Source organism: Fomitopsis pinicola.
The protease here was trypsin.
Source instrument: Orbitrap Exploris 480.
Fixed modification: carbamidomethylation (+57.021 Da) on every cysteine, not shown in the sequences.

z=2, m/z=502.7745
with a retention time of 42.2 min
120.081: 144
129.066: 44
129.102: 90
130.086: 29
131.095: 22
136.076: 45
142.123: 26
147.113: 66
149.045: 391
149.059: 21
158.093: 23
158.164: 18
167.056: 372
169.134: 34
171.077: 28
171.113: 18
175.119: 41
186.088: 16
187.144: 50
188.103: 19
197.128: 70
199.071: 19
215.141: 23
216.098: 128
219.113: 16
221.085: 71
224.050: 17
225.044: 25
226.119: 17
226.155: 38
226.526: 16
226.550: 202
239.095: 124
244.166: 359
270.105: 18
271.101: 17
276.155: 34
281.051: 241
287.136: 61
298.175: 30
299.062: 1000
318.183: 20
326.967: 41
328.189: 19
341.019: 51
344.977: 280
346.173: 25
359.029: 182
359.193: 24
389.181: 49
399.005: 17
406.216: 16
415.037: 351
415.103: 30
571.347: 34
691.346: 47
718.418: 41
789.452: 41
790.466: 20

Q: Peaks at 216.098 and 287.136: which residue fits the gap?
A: The observed gap, 71.038, agrees with the residue mass of alanine (A), 71.037.

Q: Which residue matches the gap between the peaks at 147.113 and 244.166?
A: The spacing comes out at 97.053. That corresponds to proline (P), residue mass 97.053.

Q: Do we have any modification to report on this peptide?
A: The answer is no.

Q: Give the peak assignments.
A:
  120.081 immonium F
  129.102 y1-H2O
  130.086 y1-NH3
  147.113 y1
  188.103 a2
  199.071 b2-NH3
  216.098 b2
  226.155 y2-H2O
  244.166 y2
  270.105 b3-NH3
  287.136 b3
  359.193 y3
  571.347 y5
  718.418 y6
  789.452 y7

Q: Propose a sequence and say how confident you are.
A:
  TNAFVIDPK (0.99)

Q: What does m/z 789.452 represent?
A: m/z 789.452 is identified as y7, representing the last 7 residues (AFVIDPK), charge 1+.